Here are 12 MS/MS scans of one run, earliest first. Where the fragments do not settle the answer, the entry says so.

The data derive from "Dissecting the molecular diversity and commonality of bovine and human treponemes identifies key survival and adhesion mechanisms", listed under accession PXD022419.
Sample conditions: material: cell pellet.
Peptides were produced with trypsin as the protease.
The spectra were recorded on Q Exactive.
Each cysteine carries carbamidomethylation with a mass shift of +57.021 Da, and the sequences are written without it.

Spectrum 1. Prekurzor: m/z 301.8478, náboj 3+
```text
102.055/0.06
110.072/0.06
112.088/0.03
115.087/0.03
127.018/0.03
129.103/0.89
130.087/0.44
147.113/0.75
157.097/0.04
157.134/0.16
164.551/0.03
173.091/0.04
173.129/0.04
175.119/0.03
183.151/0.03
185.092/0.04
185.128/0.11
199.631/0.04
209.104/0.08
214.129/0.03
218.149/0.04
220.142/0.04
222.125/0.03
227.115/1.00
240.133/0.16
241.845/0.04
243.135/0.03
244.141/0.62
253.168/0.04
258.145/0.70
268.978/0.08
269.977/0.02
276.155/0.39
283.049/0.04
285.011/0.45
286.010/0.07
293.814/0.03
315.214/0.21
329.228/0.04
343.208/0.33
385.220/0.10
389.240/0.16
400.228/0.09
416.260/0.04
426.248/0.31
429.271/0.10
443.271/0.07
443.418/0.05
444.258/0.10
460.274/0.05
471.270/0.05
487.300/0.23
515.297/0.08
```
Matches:
1. SRVTAIEK, probability 0.95
Modifications: none | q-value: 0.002 | Protein: Basic membrane protein (tpn39b, A0A0B7GTT8) | Residues: 45-52 | Order taken from the database: S1-R2
Fragment matches: 102.055 is Imm-E | 112.088 is Imm-R-NH3 | 129.103 is y1-H2O | 130.087 is y1-NH3 | 147.113 is y1 | 157.134 is int AI-CO | 173.091 is int TA | 185.128 is int AI | 227.115 is b2-NH3 | 243.135 is int IE | 244.141 is b2 | 258.145 is y2-H2O | 276.155 is y2 | 315.214 is a3 | 343.208 is b3 | 389.240 is y3 | 416.260 is a4 | 426.248 is b4-H2O | 444.258 is b4 | 460.274 is y4 | 487.300 is a5 | 515.297 is b5

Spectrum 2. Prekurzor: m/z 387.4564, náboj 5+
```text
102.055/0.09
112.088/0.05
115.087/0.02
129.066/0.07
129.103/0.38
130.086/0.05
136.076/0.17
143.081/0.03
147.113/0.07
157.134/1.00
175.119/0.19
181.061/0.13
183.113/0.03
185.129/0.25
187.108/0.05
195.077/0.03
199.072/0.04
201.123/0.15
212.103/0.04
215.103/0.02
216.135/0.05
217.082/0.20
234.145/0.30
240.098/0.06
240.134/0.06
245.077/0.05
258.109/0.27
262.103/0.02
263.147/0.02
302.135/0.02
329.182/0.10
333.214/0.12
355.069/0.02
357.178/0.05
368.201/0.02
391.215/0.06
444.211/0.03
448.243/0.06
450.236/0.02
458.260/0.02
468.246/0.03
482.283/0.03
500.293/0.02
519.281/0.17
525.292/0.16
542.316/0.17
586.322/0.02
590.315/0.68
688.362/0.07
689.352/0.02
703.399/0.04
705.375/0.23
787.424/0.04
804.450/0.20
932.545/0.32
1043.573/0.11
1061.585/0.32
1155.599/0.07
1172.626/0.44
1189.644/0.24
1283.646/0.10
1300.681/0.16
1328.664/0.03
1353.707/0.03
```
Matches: no peptide assigned

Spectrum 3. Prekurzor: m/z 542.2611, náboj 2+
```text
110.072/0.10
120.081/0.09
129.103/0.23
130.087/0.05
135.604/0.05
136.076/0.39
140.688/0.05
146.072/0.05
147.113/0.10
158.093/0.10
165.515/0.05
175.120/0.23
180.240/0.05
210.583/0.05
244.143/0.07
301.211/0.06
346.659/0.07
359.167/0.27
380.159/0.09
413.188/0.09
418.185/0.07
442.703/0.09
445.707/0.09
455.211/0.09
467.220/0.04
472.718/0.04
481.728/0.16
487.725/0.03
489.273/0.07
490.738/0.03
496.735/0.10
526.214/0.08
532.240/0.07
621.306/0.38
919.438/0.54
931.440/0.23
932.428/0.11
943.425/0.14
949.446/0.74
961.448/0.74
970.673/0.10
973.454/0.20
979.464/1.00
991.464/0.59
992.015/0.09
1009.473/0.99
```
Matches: not identified

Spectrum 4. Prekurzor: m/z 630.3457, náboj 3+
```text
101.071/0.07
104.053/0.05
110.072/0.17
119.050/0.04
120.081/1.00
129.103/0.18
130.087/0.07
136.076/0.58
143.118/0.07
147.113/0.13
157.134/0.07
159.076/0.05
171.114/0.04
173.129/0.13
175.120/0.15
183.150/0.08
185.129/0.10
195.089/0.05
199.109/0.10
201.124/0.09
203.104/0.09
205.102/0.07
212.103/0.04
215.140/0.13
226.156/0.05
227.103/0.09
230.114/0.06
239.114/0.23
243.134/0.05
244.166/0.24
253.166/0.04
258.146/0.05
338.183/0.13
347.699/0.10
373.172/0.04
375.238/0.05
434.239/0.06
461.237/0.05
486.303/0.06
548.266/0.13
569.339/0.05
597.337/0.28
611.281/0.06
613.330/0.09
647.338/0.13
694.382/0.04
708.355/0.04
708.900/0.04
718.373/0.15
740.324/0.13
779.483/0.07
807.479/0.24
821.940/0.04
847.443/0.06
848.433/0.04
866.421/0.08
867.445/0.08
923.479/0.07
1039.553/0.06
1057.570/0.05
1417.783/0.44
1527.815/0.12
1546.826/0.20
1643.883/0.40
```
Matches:
1. LRTPEPIYSIAVSANEK isolated at M+1, probability 0.90
Modifications: none | Order taken from the database: L1-E5, Y8-S9, A14-E16
Fragment matches: 129.103 is y1-H2O | 130.087 is y1-NH3 | 136.076 is Imm-Y | 147.113 is y1 | 253.166 is b2-NH3 | 258.146 is y2-H2O | 347.699 is b6++ | 373.172 is y3-NH3 | 461.237 is y4 | 548.266 is y5 | 569.339 is a5 | 597.337 is b5 | 647.338 is y6 | 694.382 is b6 | 718.373 is y7 | 779.483 is a7 | 807.479 is b7 | 1039.553 is b9-H2O | 1057.570 is b9

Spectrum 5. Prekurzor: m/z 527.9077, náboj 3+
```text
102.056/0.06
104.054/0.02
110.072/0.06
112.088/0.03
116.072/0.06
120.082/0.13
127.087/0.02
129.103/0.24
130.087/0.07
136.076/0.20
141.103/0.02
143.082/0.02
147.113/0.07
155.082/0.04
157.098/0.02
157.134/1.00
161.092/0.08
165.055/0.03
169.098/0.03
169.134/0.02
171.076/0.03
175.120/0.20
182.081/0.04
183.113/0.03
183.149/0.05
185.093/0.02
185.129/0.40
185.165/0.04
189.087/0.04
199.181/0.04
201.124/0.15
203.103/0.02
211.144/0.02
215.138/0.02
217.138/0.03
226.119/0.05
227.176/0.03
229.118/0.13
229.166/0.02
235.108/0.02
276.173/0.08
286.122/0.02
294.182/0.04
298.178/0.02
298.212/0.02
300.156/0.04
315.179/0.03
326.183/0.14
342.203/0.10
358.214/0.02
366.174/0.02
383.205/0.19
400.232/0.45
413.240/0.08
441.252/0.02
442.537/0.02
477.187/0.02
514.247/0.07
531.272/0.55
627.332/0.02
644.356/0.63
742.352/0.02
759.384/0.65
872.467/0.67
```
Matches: unidentified
Part of the spectrum fits: AILDIMGPAR, charge 2, m/z 528.80; its peaks: 175.120 is y1 | 185.129 is b2 | 298.212 is b3 | 400.232 is y4 | 413.240 is b4 | 531.272 is y5 | 644.356 is y6 | 759.384 is y7 | 872.467 is y8

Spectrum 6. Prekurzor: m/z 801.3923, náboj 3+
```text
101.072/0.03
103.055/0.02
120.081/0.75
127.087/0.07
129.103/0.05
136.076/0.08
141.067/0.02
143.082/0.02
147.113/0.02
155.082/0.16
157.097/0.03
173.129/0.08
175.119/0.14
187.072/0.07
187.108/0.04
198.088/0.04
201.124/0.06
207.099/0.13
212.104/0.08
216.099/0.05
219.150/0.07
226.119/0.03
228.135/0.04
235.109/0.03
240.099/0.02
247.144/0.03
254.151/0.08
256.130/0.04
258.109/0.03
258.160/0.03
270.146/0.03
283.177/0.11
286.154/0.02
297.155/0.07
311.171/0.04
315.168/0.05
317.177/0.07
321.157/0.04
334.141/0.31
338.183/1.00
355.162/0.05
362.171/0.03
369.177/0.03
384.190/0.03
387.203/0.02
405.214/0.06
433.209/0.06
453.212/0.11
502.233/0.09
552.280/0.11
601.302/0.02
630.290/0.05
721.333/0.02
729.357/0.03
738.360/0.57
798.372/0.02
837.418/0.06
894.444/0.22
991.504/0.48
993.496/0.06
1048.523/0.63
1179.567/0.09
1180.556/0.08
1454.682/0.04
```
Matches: no confident match
Part of the spectrum fits: ADFVQSVSISSTMGPGVWVDYR, charge 3, m/z 801.06; its peaks: 175.119 is y1 | 187.072 is b2 | 334.141 is b3 | 338.183 is y2 | 433.209 is b4 | 453.212 is y3 | 552.280 is y4 | 738.360 is y5 | 894.444 is y7 | 991.504 is y8 | 1048.523 is y9 | 1179.567 is y10 | 1454.682 is y13

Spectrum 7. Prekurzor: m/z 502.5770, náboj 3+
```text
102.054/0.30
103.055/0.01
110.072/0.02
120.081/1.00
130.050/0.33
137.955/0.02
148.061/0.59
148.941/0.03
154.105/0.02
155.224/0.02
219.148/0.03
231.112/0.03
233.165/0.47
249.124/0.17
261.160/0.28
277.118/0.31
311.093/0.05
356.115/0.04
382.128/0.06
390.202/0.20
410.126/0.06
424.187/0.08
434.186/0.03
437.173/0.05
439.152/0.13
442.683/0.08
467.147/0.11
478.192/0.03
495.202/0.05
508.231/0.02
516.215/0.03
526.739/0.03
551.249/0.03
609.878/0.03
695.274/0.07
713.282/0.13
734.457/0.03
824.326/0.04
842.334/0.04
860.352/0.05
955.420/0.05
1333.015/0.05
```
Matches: no peptide assigned

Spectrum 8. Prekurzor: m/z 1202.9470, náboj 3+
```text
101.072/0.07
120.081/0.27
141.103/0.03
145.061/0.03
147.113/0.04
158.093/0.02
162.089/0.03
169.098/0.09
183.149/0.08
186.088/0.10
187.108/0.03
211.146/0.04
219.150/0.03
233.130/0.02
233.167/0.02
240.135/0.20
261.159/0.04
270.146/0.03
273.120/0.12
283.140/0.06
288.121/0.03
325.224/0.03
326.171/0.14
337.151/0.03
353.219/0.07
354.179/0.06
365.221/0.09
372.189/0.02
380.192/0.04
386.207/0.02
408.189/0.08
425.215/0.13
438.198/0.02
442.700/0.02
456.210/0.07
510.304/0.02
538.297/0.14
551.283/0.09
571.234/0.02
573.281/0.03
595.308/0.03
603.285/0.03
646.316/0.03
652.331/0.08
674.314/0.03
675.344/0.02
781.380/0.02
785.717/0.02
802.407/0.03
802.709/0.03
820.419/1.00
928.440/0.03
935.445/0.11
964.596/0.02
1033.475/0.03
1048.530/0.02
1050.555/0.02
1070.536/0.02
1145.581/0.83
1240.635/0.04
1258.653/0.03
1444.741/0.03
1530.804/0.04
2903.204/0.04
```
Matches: unknown
Part of the spectrum fits: NAPAAIGPYSQGISANGFIFVSGQLPIDPATGEFAK, charge 3, m/z 1202.62; its peaks: 147.113 is y1 | 186.088 is b2 | 283.140 is b3 | 354.179 is b4 | 365.221 is y3 | 425.215 is b5 | 538.297 is b6 | 551.283 is y5 | 652.331 is y6 | 820.419 is y8 | 935.445 is y9 | 1048.530 is y10 | 1145.581 is y11 | 1240.635 is b13

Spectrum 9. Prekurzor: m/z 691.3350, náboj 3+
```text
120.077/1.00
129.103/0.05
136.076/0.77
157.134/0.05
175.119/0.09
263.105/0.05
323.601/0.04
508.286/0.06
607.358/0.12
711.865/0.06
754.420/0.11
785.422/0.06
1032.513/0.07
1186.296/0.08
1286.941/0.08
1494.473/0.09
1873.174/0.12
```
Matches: none found

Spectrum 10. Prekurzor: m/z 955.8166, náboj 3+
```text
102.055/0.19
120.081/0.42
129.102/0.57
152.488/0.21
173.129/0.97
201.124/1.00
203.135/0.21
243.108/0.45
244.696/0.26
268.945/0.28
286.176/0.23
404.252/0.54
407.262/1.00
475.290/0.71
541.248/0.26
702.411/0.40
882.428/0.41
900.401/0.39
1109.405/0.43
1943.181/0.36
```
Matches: no peptide assigned

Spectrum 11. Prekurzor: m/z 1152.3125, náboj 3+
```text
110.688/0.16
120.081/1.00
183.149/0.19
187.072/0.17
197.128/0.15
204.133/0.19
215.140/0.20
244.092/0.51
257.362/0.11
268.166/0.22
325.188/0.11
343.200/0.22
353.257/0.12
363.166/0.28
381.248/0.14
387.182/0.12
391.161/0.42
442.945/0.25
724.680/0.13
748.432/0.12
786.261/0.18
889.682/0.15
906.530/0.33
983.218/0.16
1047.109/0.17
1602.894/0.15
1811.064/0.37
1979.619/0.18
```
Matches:
1. DAGFLTDGDLAILTAGIPIGLAGSTNILKIETVGK, probability 0.60
Fragment matches: 120.081 is Imm-F | 187.072 is b2 | 197.128 is int LT-H2O | 204.133 is y2 | 215.140 is int LT | 244.092 is b3 | 268.166 is int GIP | 343.200 is int LTAG | 363.166 is a4 | 381.248 is int GIPI | 391.161 is b4 | 1811.064 is y18

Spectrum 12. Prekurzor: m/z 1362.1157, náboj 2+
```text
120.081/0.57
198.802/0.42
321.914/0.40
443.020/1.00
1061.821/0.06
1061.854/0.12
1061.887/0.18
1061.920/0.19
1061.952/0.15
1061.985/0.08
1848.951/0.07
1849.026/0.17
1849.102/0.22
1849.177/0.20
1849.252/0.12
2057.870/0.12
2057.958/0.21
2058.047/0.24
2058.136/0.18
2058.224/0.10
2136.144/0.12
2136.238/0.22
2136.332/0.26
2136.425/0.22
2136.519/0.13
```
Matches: no reliable match